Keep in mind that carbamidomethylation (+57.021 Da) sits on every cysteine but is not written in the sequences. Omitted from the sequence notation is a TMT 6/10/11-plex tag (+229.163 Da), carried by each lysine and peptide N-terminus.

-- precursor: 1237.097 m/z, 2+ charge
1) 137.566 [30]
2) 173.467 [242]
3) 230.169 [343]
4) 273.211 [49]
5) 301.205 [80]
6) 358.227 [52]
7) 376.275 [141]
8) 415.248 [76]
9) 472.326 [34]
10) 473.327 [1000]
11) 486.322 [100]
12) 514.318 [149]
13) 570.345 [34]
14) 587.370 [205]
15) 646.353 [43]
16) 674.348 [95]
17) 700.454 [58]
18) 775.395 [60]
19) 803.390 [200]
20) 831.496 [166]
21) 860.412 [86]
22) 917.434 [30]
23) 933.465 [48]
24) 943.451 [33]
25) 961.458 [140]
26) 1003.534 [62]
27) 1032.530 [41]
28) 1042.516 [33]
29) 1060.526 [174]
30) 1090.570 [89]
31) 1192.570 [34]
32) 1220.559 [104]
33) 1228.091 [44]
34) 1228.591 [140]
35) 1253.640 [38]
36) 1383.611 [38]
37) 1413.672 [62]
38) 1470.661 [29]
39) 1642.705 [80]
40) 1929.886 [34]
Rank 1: AGGVCEGTVCYSGDMLNPK
How sure: near certain, 99%
Formula: C98[13C]8H171N25[15N]2O34S3 | Monoisotopic mass: 2472.1853 Da | Intensity explained: 92% | Bonds covered: 17 of 18 | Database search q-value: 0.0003 | Source protein: Pyruvate carboxylase (CTHT_0073000, G0SHQ5) | Residues: 708-726 | Protein's organism: Chaetomium thermophilum | Precursor neutral mass: 2472.179 Da
Fragment matches:
m/z 376.275: y1
m/z 473.327: y2
m/z 587.370: y3
m/z 700.454: y4
m/z 831.496: y5
m/z 1003.534: y7
m/z 1090.570: y8
m/z 1253.640: y9
m/z 1413.672: y10
m/z 301.205: b1
m/z 358.227: b2
m/z 415.248: b3
m/z 514.318: b4
m/z 674.348: b5
m/z 803.390: b6
m/z 860.412: b7
m/z 961.458: b8
m/z 1060.526: b9
m/z 1220.559: b10
m/z 1383.611: b11
m/z 1470.661: b12
m/z 1642.705: b14
m/z 570.345: y3-NH3
m/z 943.451: b8-H2O
m/z 1042.516: b9-H2O
m/z 273.211: a1
m/z 486.322: a4
m/z 646.353: a5
m/z 775.395: a6
m/z 933.465: a8
m/z 1032.530: a9
m/z 1192.570: a10
m/z 1228.091: prec-H2O++
m/z 1228.591: prec-NH3++
m/z 230.169: cleaved tag

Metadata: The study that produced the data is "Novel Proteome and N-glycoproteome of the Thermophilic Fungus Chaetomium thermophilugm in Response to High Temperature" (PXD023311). Organism(s): Thermochaetoides thermophila. The peptides come from proteins digested with trypsin. How were the spectra acquired? On Q Exactive Plus, using HCD.